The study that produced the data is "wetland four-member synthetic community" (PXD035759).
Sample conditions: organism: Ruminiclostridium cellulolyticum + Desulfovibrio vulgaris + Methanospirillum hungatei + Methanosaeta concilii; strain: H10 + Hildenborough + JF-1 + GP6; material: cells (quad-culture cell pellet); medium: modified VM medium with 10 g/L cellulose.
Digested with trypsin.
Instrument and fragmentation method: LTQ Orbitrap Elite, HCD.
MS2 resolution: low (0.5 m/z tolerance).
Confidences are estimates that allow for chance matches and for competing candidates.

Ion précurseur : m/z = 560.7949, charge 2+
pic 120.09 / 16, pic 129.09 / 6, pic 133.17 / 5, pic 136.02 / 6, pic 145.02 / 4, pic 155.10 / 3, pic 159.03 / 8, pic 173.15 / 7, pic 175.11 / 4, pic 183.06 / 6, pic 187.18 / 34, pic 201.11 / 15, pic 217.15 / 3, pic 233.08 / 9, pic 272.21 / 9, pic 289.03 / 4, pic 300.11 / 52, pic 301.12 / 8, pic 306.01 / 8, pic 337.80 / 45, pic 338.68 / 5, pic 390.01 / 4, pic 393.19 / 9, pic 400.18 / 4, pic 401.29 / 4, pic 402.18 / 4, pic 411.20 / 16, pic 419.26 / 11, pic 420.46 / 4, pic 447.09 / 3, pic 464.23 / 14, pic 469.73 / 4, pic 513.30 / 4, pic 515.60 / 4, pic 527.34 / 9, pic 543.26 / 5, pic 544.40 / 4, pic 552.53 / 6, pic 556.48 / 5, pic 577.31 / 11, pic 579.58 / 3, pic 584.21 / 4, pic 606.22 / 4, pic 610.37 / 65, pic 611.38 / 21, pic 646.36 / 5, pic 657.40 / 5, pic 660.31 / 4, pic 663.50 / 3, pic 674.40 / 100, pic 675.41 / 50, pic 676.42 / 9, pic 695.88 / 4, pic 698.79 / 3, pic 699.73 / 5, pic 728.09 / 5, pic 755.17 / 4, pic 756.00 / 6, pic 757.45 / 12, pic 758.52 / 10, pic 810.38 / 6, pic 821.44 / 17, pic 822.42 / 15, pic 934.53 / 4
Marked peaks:
ion	m/z
y1	175.11
y3	393.19
y4	464.23
y5	577.31
y6	674.40
y6(2+)	337.80
y7	821.44
y7(2+)	411.20
y8	934.53
b2	187.18
b3	300.11
b6	657.40
a2	159.03
a3	272.21
a4	419.26
imm. F	120.09
y6 13C	675.41
Suggested sequence: GEIFPLAAM(ox)R, probability 0.99
PTMs: oxidation on M9 | Monoisotopic mass: 1119.5747 Da | Precursor mass error: +0.5 ppm | Share of listed intensity explained: 54% | Cleavages seen: 7 of 9 | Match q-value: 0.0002 | Protein match: cellulase (Ccel_0736, B8I7V8) | Order not fixed by the main ion series: G1-E2, A8-M9